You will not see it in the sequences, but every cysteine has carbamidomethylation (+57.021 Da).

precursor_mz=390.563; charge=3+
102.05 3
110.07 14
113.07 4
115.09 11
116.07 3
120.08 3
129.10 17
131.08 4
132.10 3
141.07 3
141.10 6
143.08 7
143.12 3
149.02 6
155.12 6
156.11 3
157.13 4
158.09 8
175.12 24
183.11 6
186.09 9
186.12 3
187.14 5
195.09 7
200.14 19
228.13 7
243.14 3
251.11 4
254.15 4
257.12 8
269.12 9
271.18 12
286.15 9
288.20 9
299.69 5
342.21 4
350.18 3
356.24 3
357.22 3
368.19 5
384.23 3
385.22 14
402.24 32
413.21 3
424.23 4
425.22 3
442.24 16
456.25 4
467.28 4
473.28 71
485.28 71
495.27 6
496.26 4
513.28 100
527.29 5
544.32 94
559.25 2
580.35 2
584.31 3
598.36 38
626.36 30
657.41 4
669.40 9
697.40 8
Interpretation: ERVGAIAANIR, almost certain
PTMs: none | Elemental formula: C49H88N18O15 | Bond coverage: 9 of 10 | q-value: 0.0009 | Taxon: Bacillus subtilis
Labelled peaks: 102.05 [a1], 115.09 [internal-AA-CO], 143.08 [internal-AA], 158.09 [y1-NH3], 175.12 [y1], 186.09 [internal-AN], 200.14 [internal-NI-CO], 228.13 [internal-NI], 257.12 [internal-AAN], 269.12 [b2-NH3], 271.18 [y2-NH3], 286.15 [b2], 288.20 [y2], 357.22 [a3], 368.19 [b3-NH3], 384.23 [y3-H2O], 385.22 [b3], 402.24 [y3], 424.23 [b4-H2O], 425.22 [b4-NH3], 442.24 [b4], 456.25 [y4-NH3], 473.28 [y4], 485.28 [a5], 495.27 [b5-H2O], 513.28 [b5], 527.29 [y5-NH3], 544.32 [y5], 598.36 [a6], 626.36 [b6], 657.41 [y6], 669.40 [a7], 697.40 [b7]

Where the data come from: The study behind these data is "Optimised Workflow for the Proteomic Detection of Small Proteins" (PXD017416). In terms of species, the sample is from Bacillus subtilis subsp. subtilis str. 168. Recorded for this sample: strain: 168 trp+; material: cells (intracellular proteins); extract: Lys-C digest; method: Q Exactive, HCD. Fragmented using HCD.